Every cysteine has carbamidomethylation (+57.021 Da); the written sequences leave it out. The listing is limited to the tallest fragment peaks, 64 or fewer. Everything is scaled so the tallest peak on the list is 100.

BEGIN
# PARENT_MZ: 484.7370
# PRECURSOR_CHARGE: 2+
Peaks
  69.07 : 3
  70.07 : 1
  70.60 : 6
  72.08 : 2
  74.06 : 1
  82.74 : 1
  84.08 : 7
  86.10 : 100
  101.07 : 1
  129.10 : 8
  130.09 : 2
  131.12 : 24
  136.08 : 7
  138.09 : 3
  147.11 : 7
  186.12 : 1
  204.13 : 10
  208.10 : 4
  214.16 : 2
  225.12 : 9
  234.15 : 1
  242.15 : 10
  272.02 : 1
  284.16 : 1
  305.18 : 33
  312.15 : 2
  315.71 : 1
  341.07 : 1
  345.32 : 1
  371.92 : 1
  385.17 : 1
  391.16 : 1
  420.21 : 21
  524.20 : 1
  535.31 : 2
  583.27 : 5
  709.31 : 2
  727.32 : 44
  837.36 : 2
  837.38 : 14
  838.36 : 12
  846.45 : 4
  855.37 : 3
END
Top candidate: IQGSYN[Deamidated]TGK (0.99)
Molecular formula: C41H65N11O16
Precursor error: -1.7 ppm
Matched intensity: 81%
Bond coverage: 7 of 8
Ions assigned: imm(L/I) 86.10 | y(7) 727.32 | y(3) 305.18 | y(4) 420.21 | y(8)-H2O 837.38 | y(8)-NH3 838.36 | b(2) 242.15 | y(2) 204.13 | b(2)-NH3 225.12 | y(1)-H2O 129.10 | imm(Y) 136.08 | y(1) 147.11 | imm(K-NH3) 84.08 | y(5) 583.27 | y(8) 855.37 | y(7)-H2O 709.31 | y(1)-NH3 130.09 | a(2) 214.16 | imm(T) 74.06 | imm(Q) 101.07 | y(2)-H2O 186.12

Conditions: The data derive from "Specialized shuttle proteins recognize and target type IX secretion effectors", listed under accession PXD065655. Species: Flavobacterium johnsoniae. Recorded for this sample: strain: CJ1827 (streptomycin-resistant derivative of ATCC 17061); material: cell lysate; medium: Casitone Yeast Extract (CYE); extract: anti-GFP co-immunoprecipitation after DSSO cross-linking. For digestion, trypsin was used. Acquisition was done on Q Exactive Plus. Multiply charged fragments may be listed at their singly charged m/z, since the data were charge-deconvoluted.